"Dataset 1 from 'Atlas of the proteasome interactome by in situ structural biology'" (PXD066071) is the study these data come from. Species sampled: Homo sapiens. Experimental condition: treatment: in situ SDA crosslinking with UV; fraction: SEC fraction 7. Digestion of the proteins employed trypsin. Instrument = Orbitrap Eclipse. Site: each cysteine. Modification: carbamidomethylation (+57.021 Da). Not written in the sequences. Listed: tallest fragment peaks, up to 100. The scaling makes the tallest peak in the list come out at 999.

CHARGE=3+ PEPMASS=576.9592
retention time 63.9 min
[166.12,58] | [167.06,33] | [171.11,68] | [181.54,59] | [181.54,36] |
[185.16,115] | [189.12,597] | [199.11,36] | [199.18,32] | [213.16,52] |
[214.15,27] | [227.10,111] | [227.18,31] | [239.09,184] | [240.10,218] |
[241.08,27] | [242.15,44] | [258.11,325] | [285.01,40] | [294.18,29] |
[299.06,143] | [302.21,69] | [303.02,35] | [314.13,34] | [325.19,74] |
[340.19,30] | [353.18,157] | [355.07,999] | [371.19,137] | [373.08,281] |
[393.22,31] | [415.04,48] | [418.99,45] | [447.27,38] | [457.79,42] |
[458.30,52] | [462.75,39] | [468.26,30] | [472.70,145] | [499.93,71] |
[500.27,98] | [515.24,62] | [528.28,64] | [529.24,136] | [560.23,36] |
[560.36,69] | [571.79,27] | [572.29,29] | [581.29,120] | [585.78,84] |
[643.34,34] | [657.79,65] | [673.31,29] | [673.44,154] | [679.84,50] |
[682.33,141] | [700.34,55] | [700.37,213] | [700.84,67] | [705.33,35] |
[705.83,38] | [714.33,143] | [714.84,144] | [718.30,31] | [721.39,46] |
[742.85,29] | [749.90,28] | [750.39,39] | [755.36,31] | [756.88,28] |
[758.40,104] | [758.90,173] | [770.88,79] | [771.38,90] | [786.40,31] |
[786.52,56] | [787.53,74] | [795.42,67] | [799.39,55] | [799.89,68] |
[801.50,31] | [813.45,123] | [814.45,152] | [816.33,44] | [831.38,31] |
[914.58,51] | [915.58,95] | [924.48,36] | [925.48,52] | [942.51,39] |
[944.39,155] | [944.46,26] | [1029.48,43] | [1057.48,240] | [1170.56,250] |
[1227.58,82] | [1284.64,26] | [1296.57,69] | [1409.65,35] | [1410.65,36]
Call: EQLPESAYMHQLLGL 98%
PTMs: none | Calculated mass: 1727.8553 Da | Mass error: +0.3 ppm | Intensity explained: 29% | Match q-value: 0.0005 | Source protein: 26S proteasome non-ATPase regulatory subunit 8 (PSMD8, P48556) | Protein positions: 180-194 | Organism: Homo sapiens | Neutral mass: 1727.856 Da | Order not fixed by the main ion series: E1-Q2, P4-A7, Y8-Q11
Fragment assignments:
  171.11 y2-H2O
  189.12 y2
  240.10 b2-H2O
  241.08 b2-NH3
  258.11 b2
  302.21 y3
  314.13 int. PES
  340.19 int. LPE
  353.18 b3-H2O
  371.19 b3
  560.23 int. YMHQ
  657.79 b11++
  679.84 y12++
  705.33 b12-H2O++
  705.83 b12-H2O++ isotope
  714.33 b12++
  714.84 b12++ isotope
  755.36 b7
  770.88 b13++
  771.38 b13++ isotope
  799.39 b14++
  799.89 b14++ isotope
  1296.57 b11-H2O
  1409.65 b12-H2O
  1410.65 b12-H2O isotope